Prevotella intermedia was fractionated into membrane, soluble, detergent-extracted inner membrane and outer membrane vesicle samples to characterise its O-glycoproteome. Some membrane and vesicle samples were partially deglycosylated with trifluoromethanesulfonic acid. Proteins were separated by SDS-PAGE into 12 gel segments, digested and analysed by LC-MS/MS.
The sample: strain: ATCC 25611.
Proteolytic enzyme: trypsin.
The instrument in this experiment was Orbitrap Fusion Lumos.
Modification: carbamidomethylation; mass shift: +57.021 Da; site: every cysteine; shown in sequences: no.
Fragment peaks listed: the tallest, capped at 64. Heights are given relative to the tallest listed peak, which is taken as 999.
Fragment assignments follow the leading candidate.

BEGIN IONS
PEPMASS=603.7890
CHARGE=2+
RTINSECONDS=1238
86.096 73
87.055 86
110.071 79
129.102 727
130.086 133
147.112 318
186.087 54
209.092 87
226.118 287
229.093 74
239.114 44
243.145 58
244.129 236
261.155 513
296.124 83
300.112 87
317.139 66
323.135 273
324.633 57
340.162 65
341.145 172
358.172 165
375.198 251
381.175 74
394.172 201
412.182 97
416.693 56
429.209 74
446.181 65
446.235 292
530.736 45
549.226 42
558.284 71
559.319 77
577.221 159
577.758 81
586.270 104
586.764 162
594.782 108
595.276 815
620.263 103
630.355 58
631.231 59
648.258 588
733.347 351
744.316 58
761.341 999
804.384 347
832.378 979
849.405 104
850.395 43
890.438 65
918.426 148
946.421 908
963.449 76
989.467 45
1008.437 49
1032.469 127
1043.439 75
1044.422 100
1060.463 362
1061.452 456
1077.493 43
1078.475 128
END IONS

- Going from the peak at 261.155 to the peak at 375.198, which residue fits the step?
  The separation is 114.043, consistent with asparagine (N) at residue mass 114.043.

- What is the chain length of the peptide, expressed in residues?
  Residues: 10.

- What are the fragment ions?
  147.112 is y1, 261.155 is y2, 375.198 is y3, 446.235 is y4, 559.319 is y5, 630.355 is y6, 890.438 is y8, 317.139 is b2, 446.181 is b3, 577.221 is b4, 648.258 is b5, 324.633 is b5++, 761.341 is b6, 381.175 is b6++, 832.378 is b7, 416.693 is b7++, 946.421 is b8, 1060.463 is b9, 530.736 is b9++, 129.102 is y1-H2O, 130.086 is y1-NH3, 243.145 is y2-H2O, 244.129 is y2-NH3, 358.172 is y3-NH3, 429.209 is y4-NH3, 300.112 is b2-NH3, 631.231 is b5-NH3, 744.316 is b6-NH3, 1043.439 is b9-NH3, 549.226 is a4, 620.263 is a5, 733.347 is a6, 804.384 is a7, 918.426 is a8, 1032.469 is a9, 594.782 is prec-H2O++, 595.276 is prec-NH3++, 186.087 is internal AN, 229.093 is internal NN, 86.096 is imm L/I, 87.055 is imm N

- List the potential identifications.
  CREMALANNK
How sure: high